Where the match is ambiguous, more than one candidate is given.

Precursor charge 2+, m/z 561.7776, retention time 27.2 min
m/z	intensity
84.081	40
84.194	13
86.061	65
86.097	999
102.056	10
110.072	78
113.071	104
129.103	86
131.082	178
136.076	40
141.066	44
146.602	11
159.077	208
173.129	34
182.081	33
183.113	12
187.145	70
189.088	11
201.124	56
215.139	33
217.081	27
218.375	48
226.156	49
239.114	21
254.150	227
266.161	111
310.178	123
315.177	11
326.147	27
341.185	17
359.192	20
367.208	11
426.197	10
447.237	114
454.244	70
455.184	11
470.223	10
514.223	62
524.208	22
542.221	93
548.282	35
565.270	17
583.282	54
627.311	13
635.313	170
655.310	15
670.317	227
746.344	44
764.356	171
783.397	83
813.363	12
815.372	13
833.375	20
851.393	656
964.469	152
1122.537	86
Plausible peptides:
1. GTLSESTHKY - 99%
PTMs: none
Theoretical neutral mass: 1121.5353 Da
Precursor mass error: +4.8 ppm
Bond coverage: 8 of 9
Species: Homo sapiens
Observed mass: 1121.541 Da
Order not fixed by the main ion series: G1-T2
Annotation: 84.081 = immonium K-NH3, 86.097 = immonium L/I, 102.056 = immonium E, 110.072 = immonium H, 131.082 = a2, 136.076 = immonium Y, 141.066 = b2-H2O, 159.077 = b2, 173.129 = LS-CO internal, 182.081 = y1, 183.113 = LS-H2O internal, 187.145 = TL-CO internal, 189.088 = ST internal, 201.124 = LS internal, 215.139 = TL internal, 217.081 = SE internal, 239.114 = TH internal, 254.150 = b3-H2O, 266.161 = HK internal, 310.178 = y2, 326.147 = STH internal, 341.185 = b4-H2O, 359.192 = b4, 367.208 = THK internal, 426.197 = y7++, 447.237 = y3, 470.223 = b5-H2O, 548.282 = y4, 635.313 = y5, 746.344 = y6-H2O, 764.356 = y6, 813.363 = b8, 833.375 = y7-H2O, 851.393 = y7, 964.469 = y8, 1122.537 = p

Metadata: Sample origin: Homo sapiens. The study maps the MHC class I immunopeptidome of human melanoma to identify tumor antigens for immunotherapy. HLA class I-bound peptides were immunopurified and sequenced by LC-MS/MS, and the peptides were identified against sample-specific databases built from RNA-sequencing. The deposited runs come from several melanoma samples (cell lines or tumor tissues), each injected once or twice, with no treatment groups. The sample: extract: MHC class I immunoprecipitated peptides. The analysis was done without digesting the sample with a protease. Instrument for these spectra: orbitrap.